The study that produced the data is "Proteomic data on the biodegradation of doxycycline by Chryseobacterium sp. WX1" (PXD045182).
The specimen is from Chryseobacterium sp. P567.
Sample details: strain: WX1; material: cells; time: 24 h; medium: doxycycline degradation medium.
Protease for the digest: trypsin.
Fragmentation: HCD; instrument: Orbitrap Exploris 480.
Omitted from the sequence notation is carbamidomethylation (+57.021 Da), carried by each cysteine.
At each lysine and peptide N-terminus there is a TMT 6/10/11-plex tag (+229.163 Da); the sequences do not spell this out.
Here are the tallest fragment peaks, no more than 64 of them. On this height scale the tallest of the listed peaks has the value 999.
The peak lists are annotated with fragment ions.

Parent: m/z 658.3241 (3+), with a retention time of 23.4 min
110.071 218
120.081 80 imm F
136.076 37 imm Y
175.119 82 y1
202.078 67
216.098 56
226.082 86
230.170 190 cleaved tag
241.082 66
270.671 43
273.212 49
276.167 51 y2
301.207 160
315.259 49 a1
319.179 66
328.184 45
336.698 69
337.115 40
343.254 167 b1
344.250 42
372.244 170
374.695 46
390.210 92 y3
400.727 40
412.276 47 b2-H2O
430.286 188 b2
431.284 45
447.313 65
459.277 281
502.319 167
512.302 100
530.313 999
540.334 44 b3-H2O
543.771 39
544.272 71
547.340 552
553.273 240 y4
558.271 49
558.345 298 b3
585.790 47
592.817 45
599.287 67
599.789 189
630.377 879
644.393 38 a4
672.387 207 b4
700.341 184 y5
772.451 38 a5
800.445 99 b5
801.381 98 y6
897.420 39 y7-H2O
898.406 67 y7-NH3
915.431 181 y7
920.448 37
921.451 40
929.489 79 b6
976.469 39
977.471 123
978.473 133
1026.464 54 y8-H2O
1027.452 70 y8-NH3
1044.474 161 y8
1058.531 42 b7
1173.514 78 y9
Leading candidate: ISQNQEENTFYNTR, probability 0.99
Calculated monoisotopic mass: 1971.9489 Da | Precursor neutral mass: 1971.950 Da | Termini: one end was not made by the enzyme